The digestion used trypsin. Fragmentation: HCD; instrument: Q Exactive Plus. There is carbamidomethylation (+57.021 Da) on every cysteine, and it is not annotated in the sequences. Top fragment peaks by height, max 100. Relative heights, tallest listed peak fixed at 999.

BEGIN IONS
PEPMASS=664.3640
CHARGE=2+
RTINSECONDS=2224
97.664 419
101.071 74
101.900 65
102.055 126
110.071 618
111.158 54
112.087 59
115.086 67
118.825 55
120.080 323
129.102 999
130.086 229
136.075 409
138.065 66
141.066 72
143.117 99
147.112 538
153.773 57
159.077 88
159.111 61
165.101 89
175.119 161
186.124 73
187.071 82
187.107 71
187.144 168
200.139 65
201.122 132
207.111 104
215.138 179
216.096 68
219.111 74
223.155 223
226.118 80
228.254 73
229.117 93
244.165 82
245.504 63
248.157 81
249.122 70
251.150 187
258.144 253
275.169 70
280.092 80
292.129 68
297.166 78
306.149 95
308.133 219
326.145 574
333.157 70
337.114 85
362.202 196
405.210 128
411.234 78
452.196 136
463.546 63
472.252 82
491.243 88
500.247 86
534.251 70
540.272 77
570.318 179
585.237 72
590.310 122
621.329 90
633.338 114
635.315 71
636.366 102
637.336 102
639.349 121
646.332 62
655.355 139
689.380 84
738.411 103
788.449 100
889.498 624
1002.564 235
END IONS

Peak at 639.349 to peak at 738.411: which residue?
Measured gap 99.062 versus residue mass 99.068: a match to valine (V).

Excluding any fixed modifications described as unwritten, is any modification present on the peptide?
The answer is no.

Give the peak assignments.
y1 +K at 147.11; y2 +Q at 275.17; y3 +S at 362.20; y4 +E at 491.24; y5 +V at 590.31; y6 +V at 689.38; y7 +V at 788.45; y8 +T at 889.50; y9 +I at 1002.56; y10++ +H at 570.32; b3 +TSH at 326.15; b5 +IT at 540.27; b6 +V at 639.35; b7 +V at 738.41; y1-H2O at 129.10; y1-NH3 at 130.09; y2-NH3 at 258.14; b3-H2O at 308.13; b6-H2O at 621.33; p-H2O++ at 655.36; int(IT-CO) at 187.14; int(TV) at 201.12; int(IT) at 215.14; int(SQ) at 216.10; int(HI-CO) at 223.16; int(VE) at 229.12; int(HI) at 251.15; immonium Q at 101.07; immonium E at 102.06; immonium H at 110.07

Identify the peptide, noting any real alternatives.
TSHITVVVESQK
Probability: 99%
Other candidates: none in contention

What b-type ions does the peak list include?
b3, b5, b6 and b7.

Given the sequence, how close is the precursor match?
Error -0.7 ppm vs. calculated m/z 664.3644.

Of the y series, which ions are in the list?
y1, y2, y3, y4, y5, y6, y7, y8, y9 and y10.